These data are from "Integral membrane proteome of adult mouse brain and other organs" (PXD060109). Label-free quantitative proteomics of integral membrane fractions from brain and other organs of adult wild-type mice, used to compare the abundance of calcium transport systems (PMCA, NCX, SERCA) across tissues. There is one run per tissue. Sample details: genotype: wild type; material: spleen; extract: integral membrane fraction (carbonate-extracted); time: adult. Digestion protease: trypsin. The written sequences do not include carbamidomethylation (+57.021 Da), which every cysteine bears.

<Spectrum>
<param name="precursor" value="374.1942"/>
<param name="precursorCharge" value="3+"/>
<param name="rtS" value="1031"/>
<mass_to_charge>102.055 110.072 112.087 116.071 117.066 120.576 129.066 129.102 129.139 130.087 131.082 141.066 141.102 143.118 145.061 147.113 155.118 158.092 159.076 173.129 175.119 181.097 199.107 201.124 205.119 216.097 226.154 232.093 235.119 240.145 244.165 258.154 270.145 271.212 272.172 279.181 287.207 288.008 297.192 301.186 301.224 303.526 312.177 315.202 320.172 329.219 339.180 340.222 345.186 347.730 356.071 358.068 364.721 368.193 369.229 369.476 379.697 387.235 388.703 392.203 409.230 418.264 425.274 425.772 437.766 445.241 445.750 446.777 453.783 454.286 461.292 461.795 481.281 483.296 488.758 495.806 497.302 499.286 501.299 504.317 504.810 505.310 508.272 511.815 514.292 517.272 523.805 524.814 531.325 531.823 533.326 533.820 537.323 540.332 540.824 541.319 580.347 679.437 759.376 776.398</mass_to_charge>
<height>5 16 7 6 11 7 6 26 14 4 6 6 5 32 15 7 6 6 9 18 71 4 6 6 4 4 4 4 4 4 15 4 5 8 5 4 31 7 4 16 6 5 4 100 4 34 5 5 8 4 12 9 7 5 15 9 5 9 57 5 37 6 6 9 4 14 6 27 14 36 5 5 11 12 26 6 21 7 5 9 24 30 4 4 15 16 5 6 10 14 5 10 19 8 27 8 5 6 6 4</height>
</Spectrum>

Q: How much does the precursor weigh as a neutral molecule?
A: Evaluating 3 × (m/z − 1.00728) gives 1119.561 Da.

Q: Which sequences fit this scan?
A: SGSISSSPSRR (prob. 99%)

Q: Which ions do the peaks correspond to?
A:
175.119  y1
258.154  y4(2+)
345.186  y6(2+)
776.398  y7
388.703  y7(2+)
445.241  y8(2+)
488.758  y9(2+)
517.272  y10(2+)
145.061  b2
232.093  b3
158.092  y1-17
759.376  y7-17
379.697  y7-18(2+)
508.272  y10-18(2+)
117.066  a2
368.193  precursor-18(3+)
112.087  immonium R-17

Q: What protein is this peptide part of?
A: Delta(14)-sterol reductase LBR (Lbr, Q3U9G9), residues 65 to 75.

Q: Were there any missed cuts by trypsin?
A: 1, C-terminal to R10.

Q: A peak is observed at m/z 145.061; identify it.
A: You are looking at b2 at m/z 145.061, which corresponds to the first 2 residues (SG), charge 1+.

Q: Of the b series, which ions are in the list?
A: b2 and b3.